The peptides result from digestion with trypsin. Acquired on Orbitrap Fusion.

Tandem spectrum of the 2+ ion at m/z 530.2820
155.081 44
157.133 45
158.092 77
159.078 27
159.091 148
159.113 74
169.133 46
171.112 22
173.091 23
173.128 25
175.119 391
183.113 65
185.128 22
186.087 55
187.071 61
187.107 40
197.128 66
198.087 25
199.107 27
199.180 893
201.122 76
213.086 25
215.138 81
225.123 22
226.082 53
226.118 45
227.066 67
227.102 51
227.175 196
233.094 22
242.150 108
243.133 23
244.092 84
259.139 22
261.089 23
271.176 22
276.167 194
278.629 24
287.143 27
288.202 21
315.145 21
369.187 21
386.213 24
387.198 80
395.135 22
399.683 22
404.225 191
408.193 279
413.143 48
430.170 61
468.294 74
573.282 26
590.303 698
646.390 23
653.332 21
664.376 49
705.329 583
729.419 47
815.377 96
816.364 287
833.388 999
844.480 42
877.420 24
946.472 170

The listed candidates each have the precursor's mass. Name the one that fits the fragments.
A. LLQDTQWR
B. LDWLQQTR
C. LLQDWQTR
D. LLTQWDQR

Answer: C (LLQDWQTR). Compare the matched b and y ions: 6 for A, 4 for B, 8 for C and 4 for D.

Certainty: 99%
Fragment assignments: 158.092 is y1-NH3 | 159.091 is W immonium | 175.119 is y1 | 199.180 is a2 | 227.175 is b2 | 242.150 is int. LQ | 244.092 is int. QD | 259.139 is y2-NH3 | 276.167 is y2 | 287.143 is y4-NH3++ | 315.145 is int. WQ | 386.213 is y3-H2O | 387.198 is y3-NH3 | 404.225 is y3 | 408.193 is y6-H2O++ | 430.170 is int. QDW | 573.282 is y4-NH3 | 590.303 is y4 | 705.329 is y5 | 815.377 is y6-H2O | 816.364 is y6-NH3 | 833.388 is y6 | 946.472 is y7